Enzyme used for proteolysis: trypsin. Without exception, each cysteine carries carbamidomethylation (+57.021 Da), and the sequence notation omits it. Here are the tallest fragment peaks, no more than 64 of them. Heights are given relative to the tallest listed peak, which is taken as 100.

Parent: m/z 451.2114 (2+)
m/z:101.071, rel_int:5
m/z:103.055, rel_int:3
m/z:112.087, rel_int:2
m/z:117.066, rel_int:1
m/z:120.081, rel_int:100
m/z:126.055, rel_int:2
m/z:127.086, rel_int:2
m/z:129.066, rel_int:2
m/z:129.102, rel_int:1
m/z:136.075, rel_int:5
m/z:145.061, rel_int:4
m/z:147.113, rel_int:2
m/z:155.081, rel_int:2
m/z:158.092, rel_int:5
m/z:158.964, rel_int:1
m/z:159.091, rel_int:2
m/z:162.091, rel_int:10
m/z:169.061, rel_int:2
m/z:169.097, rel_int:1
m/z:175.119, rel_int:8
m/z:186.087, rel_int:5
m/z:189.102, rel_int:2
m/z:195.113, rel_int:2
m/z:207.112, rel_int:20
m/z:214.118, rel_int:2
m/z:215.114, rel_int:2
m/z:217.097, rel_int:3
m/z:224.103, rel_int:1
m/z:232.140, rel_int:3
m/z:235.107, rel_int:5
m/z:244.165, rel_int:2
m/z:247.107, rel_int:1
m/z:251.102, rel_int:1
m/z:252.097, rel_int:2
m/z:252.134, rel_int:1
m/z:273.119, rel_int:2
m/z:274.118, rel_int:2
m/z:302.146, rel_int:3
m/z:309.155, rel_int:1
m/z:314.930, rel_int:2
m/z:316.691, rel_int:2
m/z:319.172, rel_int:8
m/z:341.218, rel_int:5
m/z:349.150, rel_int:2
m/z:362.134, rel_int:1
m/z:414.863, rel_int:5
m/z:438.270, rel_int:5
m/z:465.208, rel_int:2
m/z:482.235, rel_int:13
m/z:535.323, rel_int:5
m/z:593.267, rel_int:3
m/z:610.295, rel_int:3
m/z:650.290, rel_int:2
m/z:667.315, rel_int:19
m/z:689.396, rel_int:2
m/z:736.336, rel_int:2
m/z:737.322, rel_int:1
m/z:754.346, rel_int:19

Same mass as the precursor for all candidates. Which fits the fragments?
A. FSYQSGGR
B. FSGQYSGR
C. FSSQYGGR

Answer: B, FSGQYSGR.

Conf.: confident, 99%
Fragment assignments: Q immonium at 101.071, R-NH3 immonium at 112.087, internal SG-CO at 117.066, F immonium at 120.081, Y immonium at 136.075, internal SG at 145.061, y1-NH3 at 158.092, y1 at 175.119, internal GQ at 186.087, a2 at 207.112, y2-NH3 at 215.114, b2-H2O at 217.097, y2 at 232.140, b2 at 235.107, internal YS at 251.102, internal SGQ at 273.119, b3-H2O at 274.118, y3-NH3 at 302.146, y3 at 319.172, internal GQY at 349.150, y4-NH3 at 465.208, y4 at 482.235, y5-NH3 at 593.267, y5 at 610.295, y6-NH3 at 650.290, y6 at 667.315, y7-H2O at 736.336, y7-NH3 at 737.322, y7 at 754.346